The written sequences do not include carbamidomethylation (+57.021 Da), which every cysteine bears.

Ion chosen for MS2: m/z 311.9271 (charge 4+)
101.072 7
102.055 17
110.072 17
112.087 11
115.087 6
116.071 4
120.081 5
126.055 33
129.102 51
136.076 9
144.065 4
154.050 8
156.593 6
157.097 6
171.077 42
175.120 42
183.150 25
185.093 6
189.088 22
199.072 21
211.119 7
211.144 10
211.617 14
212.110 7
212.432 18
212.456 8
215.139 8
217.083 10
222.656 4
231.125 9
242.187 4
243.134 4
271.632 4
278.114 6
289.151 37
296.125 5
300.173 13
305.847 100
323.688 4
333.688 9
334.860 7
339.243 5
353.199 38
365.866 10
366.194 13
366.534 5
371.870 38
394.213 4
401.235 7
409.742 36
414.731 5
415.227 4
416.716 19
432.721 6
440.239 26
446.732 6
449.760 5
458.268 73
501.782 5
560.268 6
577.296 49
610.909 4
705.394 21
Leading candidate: IESPLKHQHR (prob. 99%)
PTMs: none
Elemental formula: C54H89N19O15
Share of listed intensity explained: 62%
Bond coverage: 8 of 9
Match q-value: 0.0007
Protein match: mRNA export factor RAE1 (RAE1, P78406)
Species: Homo sapiens
Explained peaks: 101.07: immonium Q | 102.06: immonium E | 110.07: immonium H | 112.09: immonium R-NH3 | 156.59: y2++ | 157.10: internal SP-CO | 175.12: y1+ | 183.15: internal PL-CO | 185.09: internal SP | 189.09: internal ES-CO | 199.07: internal ES-H2O | 211.14: internal PL | 212.11: y3-NH3++ | 215.14: a2+ | 217.08: internal ES | 242.19: internal LK | 243.13: b2+ | 289.15: y4++ | 305.85: y7+++ | 334.86: y8+++ | 353.20: y5++ | 409.74: y6++ | 440.24: y3+ | 449.76: y7-NH3++ | 458.27: y7++ | 501.78: y8++ | 560.27: y4-NH3+ | 577.30: y4+ | 705.39: y5+

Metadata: The material is from Homo sapiens. Sample conditions: treatment: anti-DDX4 immunoprecipitation; extract: immunoprecipitate. Enzyme used for proteolysis: trypsin. MS/MS on LTQ Orbitrap Elite, fragmentation by HCD.